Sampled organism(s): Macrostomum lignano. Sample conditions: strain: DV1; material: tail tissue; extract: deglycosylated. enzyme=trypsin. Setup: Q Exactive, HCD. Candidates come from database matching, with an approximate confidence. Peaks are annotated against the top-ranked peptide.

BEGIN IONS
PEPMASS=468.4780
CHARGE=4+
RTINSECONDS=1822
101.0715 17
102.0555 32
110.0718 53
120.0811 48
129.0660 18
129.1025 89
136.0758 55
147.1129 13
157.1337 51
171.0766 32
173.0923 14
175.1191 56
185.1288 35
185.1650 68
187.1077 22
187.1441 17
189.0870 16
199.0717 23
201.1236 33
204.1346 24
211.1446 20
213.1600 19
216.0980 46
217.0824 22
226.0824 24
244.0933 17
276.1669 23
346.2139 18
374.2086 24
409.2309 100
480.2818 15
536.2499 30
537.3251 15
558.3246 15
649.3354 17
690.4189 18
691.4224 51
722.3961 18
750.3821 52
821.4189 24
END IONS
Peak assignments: 409.2309 -> y3, 175.1191 -> y1, 136.0758 -> immonium Y, 110.0718 -> immonium H, 120.0811 -> immonium F, 102.0555 -> immonium E, 199.0717 -> b2-H2O, 217.0824 -> b2, 101.0715 -> immonium Q, 189.0870 -> a2, 537.3251 -> y4
Putative peptide: TDIQHYAEDNFKPHR
How sure: 0.90
Lower-ranked matches: none found
Modifications: none
Chemical formula: C82H119N25O26
Monoisotopic mass: 1869.8758 Da
Matched intensity: 34%
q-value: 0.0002
Residues the ladder does not order: T1-D2, I3-F11, P13-H14